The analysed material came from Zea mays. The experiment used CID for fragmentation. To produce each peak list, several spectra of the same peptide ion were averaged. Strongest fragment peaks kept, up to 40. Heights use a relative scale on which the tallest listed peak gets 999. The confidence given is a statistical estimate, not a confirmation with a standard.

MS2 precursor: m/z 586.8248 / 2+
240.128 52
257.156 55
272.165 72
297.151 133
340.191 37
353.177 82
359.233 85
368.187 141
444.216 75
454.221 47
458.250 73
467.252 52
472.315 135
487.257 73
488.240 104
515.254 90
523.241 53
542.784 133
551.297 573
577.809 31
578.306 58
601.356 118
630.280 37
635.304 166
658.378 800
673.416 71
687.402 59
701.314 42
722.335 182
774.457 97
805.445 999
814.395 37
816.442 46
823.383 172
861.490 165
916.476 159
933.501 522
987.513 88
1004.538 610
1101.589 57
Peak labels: 359.23 is y3; 472.32 is y4; 601.36 is y5; 658.38 is y6; 805.45 is y7; 933.50 is y8; 467.25 is y8++; 1004.54 is y9; 1101.59 is y10; 551.30 is y10++; 240.13 is b3; 368.19 is b4; 515.25 is b5; 701.31 is b7; 814.40 is b8; 916.48 is y8-NH3; 458.25 is y8-H2O++; 987.51 is y9-NH3; 542.78 is y10-NH3++; 340.19 is a4; 487.26 is a5; 577.81 is parent-H2O++; 578.31 is parent-NH3++; 297.15 is internal-PAQ; 444.22 is internal-PAQF; 630.28 is internal-PAQFGE
Assignment: APAQFGEIIAR 0.99
Formula: C53H85N15O15 | Calculated monoisotopic mass: 1171.6350 Da